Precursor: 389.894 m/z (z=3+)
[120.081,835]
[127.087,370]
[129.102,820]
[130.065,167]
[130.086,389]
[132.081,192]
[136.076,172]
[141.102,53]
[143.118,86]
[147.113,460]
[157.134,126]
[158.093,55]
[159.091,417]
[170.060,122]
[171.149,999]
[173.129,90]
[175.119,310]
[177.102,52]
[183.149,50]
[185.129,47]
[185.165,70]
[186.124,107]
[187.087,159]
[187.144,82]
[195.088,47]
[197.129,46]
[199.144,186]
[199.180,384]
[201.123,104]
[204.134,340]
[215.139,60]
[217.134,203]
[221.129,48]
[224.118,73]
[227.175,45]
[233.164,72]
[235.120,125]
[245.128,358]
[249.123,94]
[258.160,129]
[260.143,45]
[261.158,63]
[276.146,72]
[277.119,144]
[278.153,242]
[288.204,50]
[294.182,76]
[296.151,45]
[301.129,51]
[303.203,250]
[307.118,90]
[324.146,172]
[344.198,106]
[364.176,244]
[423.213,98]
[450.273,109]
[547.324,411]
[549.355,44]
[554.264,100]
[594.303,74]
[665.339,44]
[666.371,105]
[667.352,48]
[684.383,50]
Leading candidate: VVVWHPFVGK (confident)
Chemical formula: C59H86N14O11
Theoretical neutral mass: 1166.6600 Da
Share of listed intensity explained: 50%
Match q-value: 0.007
Measured neutral mass: 1166.660 Da
Assigned peaks:
- F immonium, 120.08
- y1-H2O, 129.10
- y1-NH3, 130.09
- y1, 147.11
- W immonium, 159.09
- a2, 171.15
- y2-H2O, 186.12
- b2, 199.14
- y2, 204.13
- y3, 303.20
- internal PFV, 344.20
- internal VWH, 423.21
- y4, 450.27
- y5, 547.32
- y6-NH3, 667.35
- y6, 684.38

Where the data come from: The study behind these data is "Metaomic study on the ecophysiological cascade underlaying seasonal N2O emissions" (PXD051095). Sample conditions: organism: wastewater treatment plant microbial community; extract: total protein, tryptic peptides. Proteolysis was carried out with trypsin. Recorded with HCD fragmentation (instrument: Q Exactive Plus).